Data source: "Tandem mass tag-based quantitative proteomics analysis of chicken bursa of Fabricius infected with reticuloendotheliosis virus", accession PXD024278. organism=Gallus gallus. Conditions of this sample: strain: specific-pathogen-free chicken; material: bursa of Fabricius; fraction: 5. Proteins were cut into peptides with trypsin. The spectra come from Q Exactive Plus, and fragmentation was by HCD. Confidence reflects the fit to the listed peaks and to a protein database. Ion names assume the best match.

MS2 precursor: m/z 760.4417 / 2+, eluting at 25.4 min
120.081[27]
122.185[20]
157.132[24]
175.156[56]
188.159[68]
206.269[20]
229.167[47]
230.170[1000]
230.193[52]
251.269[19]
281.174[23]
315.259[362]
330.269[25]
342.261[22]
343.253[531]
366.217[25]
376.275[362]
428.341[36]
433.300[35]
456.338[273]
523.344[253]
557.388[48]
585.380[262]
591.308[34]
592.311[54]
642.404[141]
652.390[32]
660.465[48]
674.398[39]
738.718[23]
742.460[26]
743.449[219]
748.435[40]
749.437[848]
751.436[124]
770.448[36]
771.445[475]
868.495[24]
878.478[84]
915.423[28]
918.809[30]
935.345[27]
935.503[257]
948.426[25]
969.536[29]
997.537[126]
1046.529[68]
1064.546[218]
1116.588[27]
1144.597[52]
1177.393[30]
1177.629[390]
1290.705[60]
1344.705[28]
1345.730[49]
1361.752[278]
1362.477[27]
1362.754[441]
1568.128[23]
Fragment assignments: 376.275 y1 +K[+229.1629]; 523.344 y2 +F; 652.390 y3 +E; 749.437 y4 +P; 878.478 y5 +E; 935.503 y6 +G; 1064.546 y7 +E; 1177.629 y8 +I; 343.253 b1 +[+229.1629]-I; 456.338 b2 +I; 585.380 b3 +E; 642.404 b4 +G; 771.445 b5 +E; 868.495 b6 +P; 997.537 b7 +E; 1144.597 b8 +F; 366.217 y4-H2O(2+); 1046.529 y7-H2O; 315.259 a1; 428.341 a2; 557.388 a3; 743.449 a5; 751.436 parent-H2O(2+); 120.081 Imm-F; 230.170 intact tag
Shortlist:
1. [+229.1629]-IIEGEPEFK[+229.1629], 0.99
Modifications: a TMT 6/10/11-plex tag on the N-terminus and a TMT 6/10/11-plex tag on K9; Precursor error: -0.7 ppm; Share of listed intensity explained: 77%; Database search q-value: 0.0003; Order taken from the database: none